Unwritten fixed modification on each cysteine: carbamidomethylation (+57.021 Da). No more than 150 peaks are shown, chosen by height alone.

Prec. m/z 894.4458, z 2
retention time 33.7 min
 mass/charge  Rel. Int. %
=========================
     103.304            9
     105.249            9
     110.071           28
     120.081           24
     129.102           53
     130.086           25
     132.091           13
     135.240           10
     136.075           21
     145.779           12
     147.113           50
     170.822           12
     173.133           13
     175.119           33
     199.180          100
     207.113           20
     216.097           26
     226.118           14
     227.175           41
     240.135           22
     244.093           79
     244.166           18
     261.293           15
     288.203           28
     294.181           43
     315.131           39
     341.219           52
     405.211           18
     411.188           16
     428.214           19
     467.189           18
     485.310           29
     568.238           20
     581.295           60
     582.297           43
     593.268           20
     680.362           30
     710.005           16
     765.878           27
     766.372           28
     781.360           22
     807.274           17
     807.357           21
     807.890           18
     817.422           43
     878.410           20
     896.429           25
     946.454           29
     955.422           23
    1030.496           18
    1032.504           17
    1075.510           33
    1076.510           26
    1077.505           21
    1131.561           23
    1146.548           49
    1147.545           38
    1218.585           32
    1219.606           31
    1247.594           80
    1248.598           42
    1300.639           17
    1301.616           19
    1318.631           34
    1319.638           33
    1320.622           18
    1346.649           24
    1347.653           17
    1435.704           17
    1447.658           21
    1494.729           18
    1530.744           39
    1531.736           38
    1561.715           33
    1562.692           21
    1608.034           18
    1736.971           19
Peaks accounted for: none made
Peptide: none found
Observed mass: 1786.877 Da

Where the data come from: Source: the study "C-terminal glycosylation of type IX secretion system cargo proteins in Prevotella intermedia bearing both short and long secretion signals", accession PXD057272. Source species: Prevotella intermedia ATCC 25611 = DSM 20706. Recorded for this sample: strain: ATCC 25611; medium: brain-heart infusion and tryptic soy broth with hemin, vitamin K and cysteine; time: 24 h growth. Proteins were subjected to digestion with trypsin. Instrument: Orbitrap Fusion Lumos.